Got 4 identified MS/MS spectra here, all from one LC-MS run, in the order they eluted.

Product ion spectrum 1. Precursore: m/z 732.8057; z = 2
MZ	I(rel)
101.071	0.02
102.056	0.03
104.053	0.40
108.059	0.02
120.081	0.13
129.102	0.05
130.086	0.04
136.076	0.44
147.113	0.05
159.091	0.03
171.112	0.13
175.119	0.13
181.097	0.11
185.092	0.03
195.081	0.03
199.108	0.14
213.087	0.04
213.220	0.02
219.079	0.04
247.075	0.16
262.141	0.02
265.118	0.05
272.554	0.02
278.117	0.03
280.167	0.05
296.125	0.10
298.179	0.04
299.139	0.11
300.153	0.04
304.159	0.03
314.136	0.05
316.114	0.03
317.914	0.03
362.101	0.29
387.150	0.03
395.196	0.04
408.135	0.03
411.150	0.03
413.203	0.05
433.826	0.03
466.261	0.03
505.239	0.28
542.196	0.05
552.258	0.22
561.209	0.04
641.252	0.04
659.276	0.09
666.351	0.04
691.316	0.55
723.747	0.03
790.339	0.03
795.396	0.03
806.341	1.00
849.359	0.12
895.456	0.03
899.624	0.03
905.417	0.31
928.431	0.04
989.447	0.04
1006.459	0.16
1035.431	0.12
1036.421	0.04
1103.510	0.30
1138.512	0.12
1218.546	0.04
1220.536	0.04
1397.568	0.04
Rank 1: MDDPTVN[Deamidated]WSNER
Estimated probability: 0.99
Next best: none close
Matched peaks:
y1 175.119
y2 304.159
y4 505.239
y5 691.316
y6 806.341
y7 905.417
y8 1006.459
y9 1103.510
y9 2+ 552.258
y10 1218.546
b2 247.075
b3 362.101
b6 659.276
y8-NH3 989.447
b5-H2O 542.196
b6-H2O 641.252
a2 219.079
int PT-CO 171.112
int PT-H2O 181.097
int DP-CO 185.092
int PT 199.108
int DP 213.087
int PTV-H2O 280.167
int DPT-H2O 296.125
int PTV 298.179
int DPT 314.136
int DPTV 413.203
imm(E) 102.056
imm(M) 104.053
imm(W) 159.091

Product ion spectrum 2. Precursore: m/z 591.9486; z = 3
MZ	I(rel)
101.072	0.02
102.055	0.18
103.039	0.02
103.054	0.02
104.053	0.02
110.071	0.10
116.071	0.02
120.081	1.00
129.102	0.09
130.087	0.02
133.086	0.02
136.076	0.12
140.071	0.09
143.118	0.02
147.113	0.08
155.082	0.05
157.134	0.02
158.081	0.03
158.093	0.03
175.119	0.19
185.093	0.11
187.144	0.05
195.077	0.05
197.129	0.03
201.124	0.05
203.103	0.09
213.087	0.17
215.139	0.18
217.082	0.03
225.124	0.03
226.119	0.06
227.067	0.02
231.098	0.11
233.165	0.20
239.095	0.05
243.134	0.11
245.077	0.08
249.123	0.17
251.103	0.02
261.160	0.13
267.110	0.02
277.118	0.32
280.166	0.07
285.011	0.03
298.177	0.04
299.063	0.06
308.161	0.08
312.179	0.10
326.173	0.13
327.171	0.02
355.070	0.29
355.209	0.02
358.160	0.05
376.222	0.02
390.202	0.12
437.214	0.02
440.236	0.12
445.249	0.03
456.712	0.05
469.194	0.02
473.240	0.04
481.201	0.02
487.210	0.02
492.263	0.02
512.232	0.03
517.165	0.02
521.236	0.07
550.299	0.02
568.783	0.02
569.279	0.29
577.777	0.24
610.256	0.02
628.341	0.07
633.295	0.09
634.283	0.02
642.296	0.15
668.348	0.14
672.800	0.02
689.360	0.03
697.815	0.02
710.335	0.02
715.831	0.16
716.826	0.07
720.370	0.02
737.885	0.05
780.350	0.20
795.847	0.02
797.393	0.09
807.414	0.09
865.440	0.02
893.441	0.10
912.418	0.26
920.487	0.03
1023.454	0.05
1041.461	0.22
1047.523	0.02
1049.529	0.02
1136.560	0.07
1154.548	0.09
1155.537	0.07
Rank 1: ETIFELEDEVEQHR
Estimated probability: 0.85
Next best: ETIFELEDQ[Deamidated]VEQHR, probability 0.05
Matched peaks under the best match:
y1 175.119
y2 312.179
y3 440.236
y4 569.279
y5 668.348
y6 797.393
y7 912.418
y7 2+ 456.712
y8 1041.461
y8 2+ 521.236
y9 1154.548
y9 2+ 577.777
y10 2+ 642.296
y11 2+ 715.831
b2 231.098
y1-NH3 158.093
y8-H2O 1023.454
y8-H2O 2+ 512.232
y10-H2O 2+ 633.295
b2-H2O 213.087
b3-H2O 326.173
b4-H2O 473.240
a1 102.055
a2 203.103
int TI-CO 187.144
int TI-H2O 197.129
int TI 215.139
int ED-CO 217.082
int EL-H2O 225.124
int ED-H2O 227.067
int IF-CO 233.165
int EL 243.134
int ED 245.077
int FE-CO 249.123
int IF 261.160
int FE 277.118
int LED 358.160
int IFE 390.202
imm(Q) 101.072
imm(H) 110.071
imm(F) 120.081

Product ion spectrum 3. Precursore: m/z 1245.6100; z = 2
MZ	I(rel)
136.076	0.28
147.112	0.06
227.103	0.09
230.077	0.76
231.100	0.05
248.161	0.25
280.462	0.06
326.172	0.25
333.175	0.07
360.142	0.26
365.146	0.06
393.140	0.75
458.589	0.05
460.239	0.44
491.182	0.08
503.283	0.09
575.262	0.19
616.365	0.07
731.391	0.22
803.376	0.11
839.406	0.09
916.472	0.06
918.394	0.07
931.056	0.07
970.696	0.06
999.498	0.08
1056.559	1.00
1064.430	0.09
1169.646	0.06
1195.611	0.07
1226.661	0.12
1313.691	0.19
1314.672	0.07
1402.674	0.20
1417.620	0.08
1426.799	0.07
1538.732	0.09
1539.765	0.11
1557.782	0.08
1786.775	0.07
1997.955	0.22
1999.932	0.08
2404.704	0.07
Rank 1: TEEMLSNQMLSGIPEVDLGIDAK
Estimated probability: 0.99
Next best: none close
Matched peaks:
y1 147.112
y3 333.175
y5 503.283
y6 616.365
y7 731.391
y10 1056.559
y11 1169.646
y12 1226.661
y13 1313.691
y14 1426.799
b2 231.100
b3 360.142
b4 491.182
b9 1064.430
b13-NH3 1417.620
int PEV 326.172

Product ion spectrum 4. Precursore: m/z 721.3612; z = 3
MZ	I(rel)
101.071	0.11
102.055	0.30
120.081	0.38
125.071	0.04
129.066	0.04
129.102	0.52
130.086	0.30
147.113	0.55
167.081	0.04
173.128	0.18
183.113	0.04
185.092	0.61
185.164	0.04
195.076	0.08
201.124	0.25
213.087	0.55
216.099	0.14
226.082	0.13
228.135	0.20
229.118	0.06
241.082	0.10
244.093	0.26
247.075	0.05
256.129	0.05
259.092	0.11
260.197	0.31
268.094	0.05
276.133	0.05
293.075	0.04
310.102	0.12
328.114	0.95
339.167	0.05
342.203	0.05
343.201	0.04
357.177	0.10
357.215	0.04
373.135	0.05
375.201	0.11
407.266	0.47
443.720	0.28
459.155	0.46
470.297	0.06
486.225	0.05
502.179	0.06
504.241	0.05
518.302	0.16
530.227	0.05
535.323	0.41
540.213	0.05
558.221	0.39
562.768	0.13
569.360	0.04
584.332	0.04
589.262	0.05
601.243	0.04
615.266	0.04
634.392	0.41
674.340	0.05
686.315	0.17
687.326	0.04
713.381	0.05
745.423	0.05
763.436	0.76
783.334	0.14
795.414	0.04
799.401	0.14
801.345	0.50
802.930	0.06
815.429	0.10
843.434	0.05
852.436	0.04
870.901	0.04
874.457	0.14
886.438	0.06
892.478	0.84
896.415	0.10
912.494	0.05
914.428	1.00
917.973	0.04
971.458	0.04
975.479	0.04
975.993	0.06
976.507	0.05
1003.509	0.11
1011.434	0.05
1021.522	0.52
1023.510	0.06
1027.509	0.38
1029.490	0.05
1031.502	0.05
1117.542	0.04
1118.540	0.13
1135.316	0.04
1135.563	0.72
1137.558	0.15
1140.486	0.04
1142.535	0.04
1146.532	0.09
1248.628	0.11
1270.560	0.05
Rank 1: DPDMVKDIINEEEVQFLK
Estimated probability: 0.99
Next best: none close
Matched peaks:
y1 147.113
y2 260.197
y3 407.266
y4 535.323
y5 634.392
y6 763.436
y7 892.478
y8 1021.522
y9 1135.563
y13 2+ 802.930
b2 213.087
b3 328.114
b4 459.155
b5 558.221
b6 686.315
b7 801.345
b8 914.428
b9 1027.509
y1-H2O 129.102
y1-NH3 130.086
y4-NH3 518.302
y6-H2O 745.423
y8-H2O 1003.509
y9-H2O 1117.542
y9-NH3 1118.540
b2-H2O 195.076
b3-H2O 310.102
b5-H2O 540.213
b7-H2O 783.334
b8-H2O 896.415
b10-NH3 2+ 562.768
a2 185.092
a5 530.227
a8 886.438
int DI-CO 201.124
int NE-CO 216.099
int NE-H2O 226.082
int IN 228.135
int DI 229.118
int EE-H2O 241.082
int NE 244.093
int DM 247.075
int EE 259.092
int QF 276.133
int INE-H2O 339.167
int DII 342.203
int INE 357.177
int KDI 357.215
int NEE 373.135
int VQF 375.201
int KDII 470.297
int NEEE 502.179
imm(Q) 101.071
imm(E) 102.055
imm(F) 120.081

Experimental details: The specimen is from Homo sapiens. Experimental condition: strain: MCF7; material: cell line. Cleaved with trypsin. Fragmentation | HCD.